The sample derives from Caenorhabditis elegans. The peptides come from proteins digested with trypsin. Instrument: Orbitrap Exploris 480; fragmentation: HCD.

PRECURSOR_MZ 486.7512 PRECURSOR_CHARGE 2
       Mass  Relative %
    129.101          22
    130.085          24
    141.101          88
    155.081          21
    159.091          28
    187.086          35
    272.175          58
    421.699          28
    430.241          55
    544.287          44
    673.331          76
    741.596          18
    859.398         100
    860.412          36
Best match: LWENPWK - 99%
Mods: none
Molecular formula: C48H65N11O11
Calculated monoisotopic mass: 971.4865 Da
Error: +1.4 ppm
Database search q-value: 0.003
Species: Caenorhabditis elegans
Precursor neutral mass: 971.488 Da
Order not fixed by the main ion series: P5-K7
Assignments:
129.101 → y1-H2O
130.085 → y1-NH3
159.091 → imm. W
272.175 → a2
421.699 → y6-NH3^2
430.241 → y3
544.287 → y4
673.331 → y5
859.398 → y6